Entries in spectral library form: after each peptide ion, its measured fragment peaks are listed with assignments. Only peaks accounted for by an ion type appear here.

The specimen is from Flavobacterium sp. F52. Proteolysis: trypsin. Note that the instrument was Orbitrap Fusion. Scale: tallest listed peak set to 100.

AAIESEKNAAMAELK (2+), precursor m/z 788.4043
260.197 41 y2
385.211 24 b4
389.237 17 y3
444.242 11 a5
454.229 18 b5-18
460.275 16 y4
472.242 14 b5
488.268 18 y9(2+)
558.771 36 b11(2+)
585.770 13 b12-17(2+)
591.316 37 y5
594.286 21 b12(2+)
594.784 29 b12(2+) 13C
596.307 36 y11(2+)
596.809 47 y11(2+) 13C
651.822 25 y12-18(2+)
660.824 62 y12(2+)
662.350 43 y6
717.367 91 y13(2+)
733.389 29 y7
752.882 21 y14(2+)
753.386 24 y14(2+) 13C
779.400 56 precursor-18(2+)
779.886 33 precursor-17(2+)
843.418 16 b8
847.431 100 y8
914.448 26 b9
975.526 34 y9
985.491 29 b10
1104.572 33 y10
1191.596 31 y11
Confidence: almost certain, 99%

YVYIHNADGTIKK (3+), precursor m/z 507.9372
235.145 19 a2
263.141 13 b2
275.205 7 y2
388.297 4 y3
414.215 15 int. YIH
483.256 5 y9-18(2+)
483.747 7 y9-17(2+)
489.340 4 y4
492.266 82 y9(2+)
502.265 12 precursor-17(3+)
528.347 5 y5-18
540.302 5 y10-17(2+)
546.360 18 y5
548.807 31 y10(2+)
621.333 10 y11-18(2+)
621.826 14 y11-17(2+)
630.338 100 y11(2+)
644.354 4 y6-17
661.380 11 y6
671.358 7 y12-17(2+)
679.875 59 y12(2+)
732.422 27 y7
772.369 4 b6-18
829.453 5 y8-17
846.463 58 y8
983.527 23 y9
Confidence: almost certain, 99%

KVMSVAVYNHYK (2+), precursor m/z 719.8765
359.206 21 b3
446.244 23 b4
447.232 13 y3
517.316 31 a5
545.310 16 b5
561.273 25 y4
565.294 38 b10(2+)
606.293 38 y10(2+)
616.346 23 b6
638.317 16 b11-17(2+)
646.824 25 b11(2+)
655.833 30 y11(2+)
711.363 100 precursor-17(2+)
715.418 48 b7
724.341 89 y5
877.426 12 y7-17
878.482 12 b8
894.443 89 y7
992.532 11 b9
993.516 37 y8
1080.552 12 y9
1211.587 29 y10
Confidence: almost certain, 99%

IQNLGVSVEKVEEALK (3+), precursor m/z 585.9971
242.151 6 b2
243.110 4 int. QN
285.157 4 int. NLG
356.196 5 b3
408.741 5 y7(2+)
413.212 5 int. QNLG
460.277 6 y4
526.300 6 b5
566.315 19 y10(2+)
571.303 6 y5-18
580.320 12 precursor-17(3+)
589.316 5 y5
615.846 6 y11(2+)
644.362 58 y12(2+)
688.384 13 y6
700.901 16 y13(2+)
748.929 4 y14-18(2+)
749.407 6 y14-17(2+)
757.923 100 y14(2+)
812.940 9 y15-18(2+)
813.439 41 y15-17(2+)
816.482 6 y7
821.949 37 y15(2+)
945.524 7 y8
1131.628 7 y10
Confidence: almost certain, 99%

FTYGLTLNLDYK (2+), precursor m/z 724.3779
231.113 7 b2-18
249.126 6 b2
322.138 9 int. TYG
425.197 19 y3
554.294 12 a5
582.300 9 b5
591.310 12 y10-18(2+)
600.320 15 y10(2+)
635.303 7 y5-17
652.323 12 y5
665.333 9 b6-18
715.369 8 precursor-18(2+)
715.873 14 precursor-17(2+)
765.416 42 y6
866.459 100 y7
979.541 9 y8
1036.558 30 y9
1199.626 14 y10
Confidence: almost certain, 99%